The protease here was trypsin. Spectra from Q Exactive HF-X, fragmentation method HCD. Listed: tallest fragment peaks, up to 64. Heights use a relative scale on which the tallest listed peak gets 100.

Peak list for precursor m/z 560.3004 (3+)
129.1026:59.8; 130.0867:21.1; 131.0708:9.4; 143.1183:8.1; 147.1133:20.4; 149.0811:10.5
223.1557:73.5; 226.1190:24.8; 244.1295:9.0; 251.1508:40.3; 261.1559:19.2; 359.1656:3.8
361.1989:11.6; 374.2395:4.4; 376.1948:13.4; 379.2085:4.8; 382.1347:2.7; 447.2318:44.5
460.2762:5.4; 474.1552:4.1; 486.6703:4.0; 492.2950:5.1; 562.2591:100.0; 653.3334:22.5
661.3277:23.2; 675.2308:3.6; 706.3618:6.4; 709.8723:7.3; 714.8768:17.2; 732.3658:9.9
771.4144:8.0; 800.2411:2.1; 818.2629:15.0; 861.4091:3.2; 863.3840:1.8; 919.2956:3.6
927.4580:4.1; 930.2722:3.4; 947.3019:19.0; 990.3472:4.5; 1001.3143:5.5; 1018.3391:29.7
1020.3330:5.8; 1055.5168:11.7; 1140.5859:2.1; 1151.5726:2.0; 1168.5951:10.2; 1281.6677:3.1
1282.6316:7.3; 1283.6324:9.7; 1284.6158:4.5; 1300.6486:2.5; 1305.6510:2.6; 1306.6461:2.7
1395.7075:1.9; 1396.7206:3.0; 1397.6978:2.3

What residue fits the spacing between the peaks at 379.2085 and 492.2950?
Difference 113.0865, in line with leucine or isoleucine (L/I) (residue mass 113.0841).

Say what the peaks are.
y1 147.11
y2 261.16
y3 374.24
y12++ 714.88
y13++ 771.41
b2 251.15
b3 379.21
b4 492.30
b11 1305.65
b11++ 653.33
b12++ 709.87
y1-H2O 129.10
y1-NH3 130.09
y2-NH3 244.13
y12-NH3++ 706.36
b3-H2O 361.20
a2 223.16
b11 13C 1306.65

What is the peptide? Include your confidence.
HIQLAVRNDEELNK
Conf.: almost certain
Alternative assignments: none found